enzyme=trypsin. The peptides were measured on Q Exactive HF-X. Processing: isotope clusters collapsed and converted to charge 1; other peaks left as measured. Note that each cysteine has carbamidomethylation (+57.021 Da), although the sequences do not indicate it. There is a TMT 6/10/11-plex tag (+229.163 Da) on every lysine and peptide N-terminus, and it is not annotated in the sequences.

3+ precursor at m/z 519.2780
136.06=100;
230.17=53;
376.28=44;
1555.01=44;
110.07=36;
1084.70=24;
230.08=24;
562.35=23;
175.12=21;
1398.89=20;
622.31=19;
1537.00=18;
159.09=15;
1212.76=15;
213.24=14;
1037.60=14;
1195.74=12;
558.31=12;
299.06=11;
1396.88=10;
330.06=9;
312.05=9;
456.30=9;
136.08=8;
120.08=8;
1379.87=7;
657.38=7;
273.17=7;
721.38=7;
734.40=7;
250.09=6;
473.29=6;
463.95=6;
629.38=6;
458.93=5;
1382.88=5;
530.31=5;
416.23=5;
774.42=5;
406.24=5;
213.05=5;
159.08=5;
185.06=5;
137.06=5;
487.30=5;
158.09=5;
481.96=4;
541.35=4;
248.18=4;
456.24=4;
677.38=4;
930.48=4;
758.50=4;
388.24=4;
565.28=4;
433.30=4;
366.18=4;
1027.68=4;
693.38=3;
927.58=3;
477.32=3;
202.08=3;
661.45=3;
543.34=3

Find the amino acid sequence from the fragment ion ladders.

A neutral mass of 1554.812 Da follows from the precursor at m/z 519.2780 with charge 3+.

y fragments, read from the C-terminus, starting with one water and one proton (19.018):
y1 376.28: +357.26 = K(+229.16)
y2 562.35: +186.07 = W
y3 677.38: +115.03 = D
y4 734.40: +57.02 = G
Subtract the last y ion from the whole peptide (MH+): 821.42 = a gap (residues unknown)

b ions in order from the N-terminus, measured from a proton (1.007):
b(n) 565.28: +564.27 = a gap (residues unknown)
b(n) 622.31: +57.03 = G
b(n) 721.38: +99.07 = V

Joining the ladders at b 721.38 and y 734.40: 101.05 = T

These singly charged ions give only part of the sequence: <gap 564.27>GVTGDWK.

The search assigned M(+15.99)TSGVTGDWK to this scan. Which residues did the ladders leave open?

- (+229.16)-M(+15.99)TS: calculated 564.278, observed 564.27
Calculated mass 1554.812 Da; observed 1554.812 Da.

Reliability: 99%
Peak assignments: 159.09 [W immonium]; 230.17 [tag ion]; 273.17 [y2-17^2+]; 376.28 [y1]; 558.31 [b4-64]; 562.35 [y2]; 565.28 [b3]; 622.31 [b4]; 657.38 [b5-64]; 677.38 [y3]; 693.38 [a5]; 721.38 [b5]; 734.40 [y4]; 930.48 [b8-64]